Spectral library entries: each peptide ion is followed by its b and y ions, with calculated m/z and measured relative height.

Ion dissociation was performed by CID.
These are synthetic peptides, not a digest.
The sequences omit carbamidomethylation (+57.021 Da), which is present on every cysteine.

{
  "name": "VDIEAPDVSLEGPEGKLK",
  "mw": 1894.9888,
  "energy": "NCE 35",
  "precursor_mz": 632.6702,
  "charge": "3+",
  "ions": [[841.454, 999, "y16^2"], [784.912, 997, "y15^2"], [720.391, 776, "y14^2"], [684.872, 534, "y13^2"], [898.967, 284, "y17^2"], [215.103, 105, "b2"], [528.266, 101, "b5"], [328.187, 82, "b3"], [457.229, 70, "b4"], [625.319, 38, "b6"], [429.240, 37, "y8^2"], [529.298, 28, "y10^2"], [578.832, 24, "y11^2"], [839.415, 16, "b8"], [875.449, 15, "b17^2"], [818.907, 13, "b16^2"], [671.409, 12, "y6"], [728.430, 11, "y7"], [740.346, 8, "b7"], [364.719, 8, "y7^2"], [857.473, 6, "y8"], [926.447, 5, "b9"], [388.292, 5, "y3"], [574.356, 4, "y5"], [1156.657, 3, "y11"], [445.313, 3, "y4"], [260.197, 2, "y2"], [1057.589, 1, "y10"]]
}

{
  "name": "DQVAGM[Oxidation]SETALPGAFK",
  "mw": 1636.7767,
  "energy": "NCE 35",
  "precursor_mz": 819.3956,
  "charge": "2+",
  "ions": [[519.293, 999, "y5"], [1119.499, 719, "b11"], [1224.593, 213, "y12"], [632.377, 194, "y6"], [1295.630, 180, "y13"], [697.853, 180, "y14^2"], [1020.536, 158, "y10"], [1006.415, 129, "b10"], [804.461, 71, "y8"], [703.414, 66, "y7"], [933.504, 59, "y9"], [1344.610, 58, "b14"], [705.287, 49, "b7"], [343.161, 47, "b3"], [935.378, 43, "b9"], [618.255, 39, "b6"], [294.181, 39, "y2"], [414.198, 37, "b4"], [1167.571, 33, "y11"], [761.882, 31, "y15^2"], [1394.698, 30, "y14"], [244.093, 28, "b2"], [1491.678, 28, "b15"], [834.330, 22, "b8"], [422.240, 20, "y4"], [648.319, 19, "y13^2"], [612.800, 17, "y12^2"], [1273.573, 12, "b13"], [365.218, 10, "y3"], [1216.551, 9, "b12"], [584.289, 8, "y11^2"], [471.220, 7, "b5"], [467.256, 1, "y9^2"]]
}

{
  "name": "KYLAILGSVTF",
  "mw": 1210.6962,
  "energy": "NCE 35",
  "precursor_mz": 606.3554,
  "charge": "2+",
  "ions": [[589.371, 999, "b5"], [623.340, 733, "y6"], [702.455, 549, "b6"], [945.577, 488, "b9"], [523.816, 426, "b10^2"], [267.134, 391, "y2"], [510.256, 313, "y5"], [1046.625, 282, "b10"], [476.287, 147, "b4"], [736.424, 116, "y7"], [846.508, 87, "b8"], [807.461, 79, "y8"], [759.476, 69, "b7"], [405.250, 67, "b3"], [453.234, 35, "y4"], [366.202, 32, "y3"], [473.292, 31, "b9^2"], [920.545, 22, "y9"], [292.166, 15, "b2"], [423.758, 8, "b8^2"], [380.242, 2, "b7^2"], [351.731, 2, "b6^2"], [295.189, 1, "b5^2"], [1083.609, 1, "y10"], [166.086, 1, "y1"]]
}

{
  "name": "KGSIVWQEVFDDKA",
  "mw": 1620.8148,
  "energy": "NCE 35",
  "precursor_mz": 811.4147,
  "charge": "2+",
  "ions": [[1289.652, 999, "b11"], [1027.557, 940, "b9"], [1137.521, 792, "y9"], [1404.679, 742, "b12"], [1174.625, 565, "b10"], [766.891, 522, "b13^2"], [928.489, 377, "b8"], [595.272, 350, "y5"], [671.388, 320, "b6"], [1236.589, 315, "y10"], [485.308, 309, "b5"], [333.177, 286, "y3"], [694.341, 272, "y6"], [799.446, 226, "b7"], [1493.727, 220, "y13"], [951.442, 178, "y8"], [823.383, 150, "y7"], [448.204, 148, "y4"], [386.240, 92, "b4"], [747.367, 73, "y13^2"], [1436.706, 65, "y12"], [645.330, 52, "b11^2"], [702.843, 52, "b12^2"], [569.264, 46, "y9^2"], [1349.674, 40, "y11"], [412.195, 29, "y7^2"], [464.748, 20, "b8^2"], [273.156, 19, "b3"], [476.225, 17, "y8^2"], [675.340, 16, "y11^2"], [514.282, 11, "b9^2"], [400.227, 8, "b7^2"], [1532.774, 3, "b13"]]
}

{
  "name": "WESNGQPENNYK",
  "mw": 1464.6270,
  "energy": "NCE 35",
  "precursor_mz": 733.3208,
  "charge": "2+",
  "ions": [[764.357, 999, "y6"], [1150.512, 300, "y10"], [702.284, 260, "b6"], [949.437, 105, "y8"], [316.129, 103, "b2"], [538.262, 95, "y4"], [667.305, 88, "y5"], [1063.480, 60, "y9"], [575.760, 54, "y10^2"], [892.416, 39, "y7"], [424.219, 31, "y3"], [310.176, 26, "y2"], [640.281, 25, "y11^2"], [928.380, 25, "b8"], [1319.529, 23, "b11"], [403.161, 21, "b3"], [517.204, 21, "b4"], [574.226, 21, "b5"], [1042.422, 18, "b9"], [1156.465, 16, "b10"], [1279.555, 12, "y11"], [799.337, 8, "b7"], [446.712, 5, "y7^2"], [532.244, 4, "y9^2"], [475.222, 1, "y8^2"]]
}

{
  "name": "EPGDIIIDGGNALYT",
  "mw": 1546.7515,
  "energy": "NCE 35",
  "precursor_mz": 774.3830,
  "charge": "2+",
  "ions": [[1265.637, 999, "b13"], [1152.553, 267, "b12"], [738.403, 216, "b7"], [283.129, 205, "y2"], [810.363, 156, "y8"], [923.447, 119, "y9"], [625.319, 114, "b6"], [853.430, 67, "b8"], [695.336, 56, "y7"], [1036.531, 56, "y10"], [1081.516, 48, "b11"], [467.250, 45, "y4"], [512.235, 40, "b5"], [967.473, 30, "b10"], [581.293, 24, "y5"], [910.452, 22, "b9"], [284.124, 20, "b3"], [638.314, 18, "y6"], [396.213, 18, "y3"], [399.151, 14, "b4"], [1264.642, 11, "y12"], [1149.615, 11, "y11"], [1428.701, 8, "b14"], [1418.716, 2, "y14"], [1321.663, 2, "y13"], [227.103, 1, "b2"]]
}

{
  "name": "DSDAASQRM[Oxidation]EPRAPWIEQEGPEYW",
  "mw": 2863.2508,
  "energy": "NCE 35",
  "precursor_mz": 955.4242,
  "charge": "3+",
  "ions": [[1107.437, 999, "b10"], [1107.498, 999, "b19^2"], [1249.056, 961, "b22^2"], [914.426, 759, "b16^2"], [1330.588, 699, "b23^2"], [1136.008, 584, "b20^2"], [1042.976, 480, "b18^2"], [978.947, 452, "b17^2"], [1331.603, 394, "y22^2"], [857.884, 301, "b15^2"], [716.318, 193, "b13^2"], [651.277, 176, "y5"], [1037.421, 166, "y8"], [1203.053, 149, "y19^2"], [879.418, 141, "y14^2"], [908.378, 112, "y7"], [594.256, 107, "y4"], [368.160, 96, "y2"], [780.320, 92, "y6"], [1150.505, 86, "y9"], [1238.571, 79, "y20^2"], [680.799, 65, "b12^2"], [1204.490, 64, "b11"], [1433.637, 52, "y11"], [1095.507, 43, "y17^2"], [1274.090, 33, "y21^2"], [1159.537, 32, "y18^2"], [764.844, 29, "b14^2"], [943.939, 27, "y15^2"], [1184.535, 16, "b21^2"], [831.359, 16, "b8"], [830.891, 14, "y13^2"], [460.167, 14, "b5"], [1017.457, 10, "y16^2"], [675.258, 9, "b7"], [1504.674, 9, "y12"], [547.199, 6, "b6"], [497.203, 5, "y3"], [602.749, 5, "b11^2"], [389.130, 4, "b4"], [1336.584, 4, "y10"], [318.093, 3, "b3"], [1360.591, 3, "b12"], [1660.775, 2, "y13"], [1375.119, 2, "y23^2"], [489.701, 2, "b9^2"], [1757.828, 1, "y14"], [1827.844, 1, "b16"]]
}

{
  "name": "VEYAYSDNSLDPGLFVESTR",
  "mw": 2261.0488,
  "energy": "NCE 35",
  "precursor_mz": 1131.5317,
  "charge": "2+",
  "ions": [[1005.536, 999, "y9"], [1257.527, 362, "b11"], [738.378, 195, "y6"], [1120.563, 105, "y10"], [1636.781, 72, "y15"], [1029.416, 68, "b9"], [1233.647, 67, "y11"], [591.310, 66, "y5"], [1524.685, 65, "b14"], [1320.679, 54, "y12"], [492.241, 52, "y4"], [1434.722, 40, "y13"], [1142.500, 39, "b10"], [1549.749, 35, "y14"], [908.484, 32, "y8"], [626.282, 29, "b5"], [942.384, 28, "b8"], [1671.754, 27, "b15"], [828.341, 26, "b7"], [851.462, 23, "y7"], [1770.822, 23, "b16"], [363.199, 20, "y3"], [1799.845, 20, "y16"], [1899.865, 14, "b17"], [463.219, 13, "b4"], [713.314, 9, "b6"], [1411.601, 8, "b13"], [392.182, 8, "b3"], [1870.882, 4, "y17"], [1986.897, 3, "b18"], [1354.580, 3, "b12"], [617.327, 1, "y11^2"], [775.378, 1, "y14^2"]]
}

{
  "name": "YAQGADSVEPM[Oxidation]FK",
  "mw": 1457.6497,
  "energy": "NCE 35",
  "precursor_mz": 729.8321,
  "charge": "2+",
  "ions": [[538.269, 999, "y4"], [612.782, 548, "y11^2"], [921.395, 490, "b9"], [968.439, 477, "y8"], [667.312, 452, "y5"], [1096.498, 451, "y10"], [853.412, 258, "y7"], [792.352, 154, "b8"], [766.380, 150, "y6"], [1039.476, 114, "y9"], [606.252, 112, "b6"], [363.166, 108, "b3"], [491.225, 93, "b5"], [648.300, 64, "y12^2"], [693.284, 60, "b7"], [1312.551, 40, "b12"], [1224.557, 32, "y11"], [420.188, 27, "b4"], [1165.483, 24, "b11"], [235.108, 21, "b2"], [294.181, 19, "y2"], [520.242, 19, "y9^2"], [441.217, 15, "y3"], [1295.594, 10, "y12"], [1018.448, 8, "b10"], [427.210, 4, "y7^2"], [383.694, 2, "y6^2"]]
}

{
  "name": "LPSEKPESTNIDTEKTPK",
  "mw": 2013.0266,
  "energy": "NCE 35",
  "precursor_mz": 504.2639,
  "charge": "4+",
  "ions": [[634.321, 999, "y17^3"], [601.971, 639, "y16^3"], [602.351, 639, "y5"], [730.367, 57, "y13^2"], [656.325, 56, "b12^2"], [352.203, 49, "y6^2"], [485.248, 28, "b9^2"], [211.144, 28, "b2"], [542.269, 21, "b10^2"], [703.398, 20, "y6"], [818.425, 17, "y7"], [529.946, 17, "y14^3"], [598.812, 15, "b11^2"], [623.314, 14, "b17^3"], [617.320, 13, "y11^2"], [473.308, 13, "y4"], [572.960, 11, "y15^3"], [487.247, 10, "y13^3"], [523.280, 9, "y9^2"], [345.213, 8, "y3"], [771.370, 8, "b14^2"], [573.804, 8, "y10^2"], [466.258, 8, "y8^2"], [454.896, 7, "y12^3"], [237.158, 7, "y4^2"], [590.963, 7, "b16^3"], [409.716, 6, "y7^2"], [244.166, 6, "y2"], [706.849, 6, "b13^2"], [794.415, 6, "y14^2"], [555.314, 6, "b5"], [781.409, 6, "b7"], [858.936, 5, "y15^2"], [902.452, 4, "y16^2"], [681.841, 4, "y12^2"], [434.724, 3, "b8^2"], [557.281, 3, "b15^3"], [652.366, 3, "b6"], [427.219, 3, "b4"], [931.509, 3, "y8"], [411.882, 2, "y11^3"], [301.679, 2, "y5^2"], [391.208, 2, "b7^2"], [835.418, 2, "b15^2"], [326.687, 2, "b6^2"], [868.441, 2, "b8"], [885.941, 2, "b16^2"], [298.176, 1, "b3"], [158.441, 1, "y4^3"], [1083.532, 1, "b10"], [147.113, 1, "y1"], [311.175, 1, "y8^3"], [1045.552, 1, "y9"], [1196.616, 1, "b11"], [969.489, 1, "b9"], [235.138, 1, "y6^3"], [950.979, 1, "y17^2"], [934.468, 1, "b17^2"], [173.110, 1, "y3^2"], [278.160, 1, "b5^2"]]
}

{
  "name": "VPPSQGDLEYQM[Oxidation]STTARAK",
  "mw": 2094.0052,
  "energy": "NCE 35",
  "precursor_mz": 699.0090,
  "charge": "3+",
  "ions": [[949.949, 999, "y17^2"], [681.320, 62, "b7"], [793.878, 33, "y14^2"], [794.404, 33, "b8"], [901.423, 31, "y16^2"], [998.476, 19, "y18^2"], [857.907, 18, "y15^2"], [586.790, 17, "y10^2"], [707.853, 10, "y12^2"], [923.447, 9, "b9"], [509.272, 7, "b5"], [765.367, 7, "y13^2"], [974.957, 7, "b18^2"], [651.311, 7, "y11^2"], [734.416, 6, "y7"], [939.439, 6, "b17^2"], [881.451, 5, "y8"], [647.383, 5, "y6"], [546.336, 5, "y5"], [566.293, 5, "b6"], [505.258, 4, "y9^2"], [441.229, 3, "y8^2"], [381.213, 3, "b4"], [1172.573, 3, "y10"], [1009.510, 2, "y9"], [445.288, 2, "y4"], [1086.510, 2, "b10"], [1414.699, 2, "y12"], [294.181, 2, "b3"], [197.128, 2, "b2"], [324.195, 1, "y6^2"], [374.251, 1, "y3"], [367.711, 1, "y7^2"], [218.150, 1, "y2"], [273.672, 1, "y5^2"], [1301.615, 1, "y11"], [1361.604, 1, "b12"], [1448.636, 1, "b13"]]
}

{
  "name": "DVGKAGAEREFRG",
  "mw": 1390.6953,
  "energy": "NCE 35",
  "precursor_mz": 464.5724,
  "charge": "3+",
  "ions": [[589.307, 999, "y11^2"], [496.749, 342, "y9^2"], [560.797, 73, "y10^2"], [379.209, 47, "y3"], [332.680, 41, "y5^2"], [580.788, 37, "b11^2"], [215.103, 30, "b2"], [507.254, 16, "b10^2"], [432.720, 12, "y7^2"], [442.733, 10, "b9^2"], [508.251, 8, "y4"], [400.219, 6, "b4"], [471.256, 4, "b5"], [397.201, 4, "y6^2"], [638.841, 3, "y12^2"], [272.124, 3, "b3"], [728.357, 3, "b8"], [664.353, 2, "y5"], [461.230, 2, "y8^2"], [528.278, 1, "b6"], [599.315, 1, "b7"], [232.140, 1, "y2"], [190.108, 1, "y3^2"], [300.161, 1, "b7^2"], [793.395, 1, "y6"], [921.454, 1, "y8"], [992.491, 1, "y9"], [884.458, 1, "b9"], [236.132, 1, "b5^2"], [264.642, 1, "b6^2"]]
}